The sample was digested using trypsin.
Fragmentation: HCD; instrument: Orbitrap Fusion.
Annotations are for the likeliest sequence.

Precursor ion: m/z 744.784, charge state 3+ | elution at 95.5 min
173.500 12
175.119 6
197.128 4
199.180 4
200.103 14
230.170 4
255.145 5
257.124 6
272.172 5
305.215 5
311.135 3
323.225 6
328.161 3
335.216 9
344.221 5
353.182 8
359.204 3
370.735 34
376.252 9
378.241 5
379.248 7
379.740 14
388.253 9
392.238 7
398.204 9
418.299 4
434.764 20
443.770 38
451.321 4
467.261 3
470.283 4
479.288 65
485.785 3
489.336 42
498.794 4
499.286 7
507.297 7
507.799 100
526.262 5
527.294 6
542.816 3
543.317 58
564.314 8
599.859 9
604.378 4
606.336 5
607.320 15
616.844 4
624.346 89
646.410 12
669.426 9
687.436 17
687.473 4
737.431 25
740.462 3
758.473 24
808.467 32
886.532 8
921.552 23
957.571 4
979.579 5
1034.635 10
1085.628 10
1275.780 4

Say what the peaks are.
175.119 [y1], 272.172 [y2], 359.204 [y3], 527.294 [y5], 624.346 [y6], 737.431 [y7], 808.467 [y8], 921.552 [y9], 1034.635 [y10], 1275.780 [y13], 376.252 [b1], 489.336 [b2], 687.436 [b4], 758.473 [b5], 886.532 [b6], 957.571 [b7], 1085.628 [b9], 255.145 [y2-NH3], 606.336 [y6-H2O], 607.320 [y6-NH3], 669.426 [b4-H2O], 740.462 [b5-H2O], 200.103 [AGA internal], 257.124 [QAG internal], 328.161 [AQAG internal], 353.182 [PPAS internal], 398.204 [PTAQ internal], 526.262 [PTAQAG internal], 305.215 [intact tag]

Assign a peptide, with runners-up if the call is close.
[TMTpro]-ALPTAQAGALLLALPPASPR - 99%

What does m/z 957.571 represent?
The peak at m/z 957.571 is the ion b7, which here means the first 7 residues (ALPTAQA), charge 1+.

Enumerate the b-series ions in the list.
b1, b2, b4, b5, b6, b7 and b9.

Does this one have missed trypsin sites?
It has none.

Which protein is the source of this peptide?
Immunity-related GTPase Q (Irgq, A0ABK0M2S5), residues 529 to 548.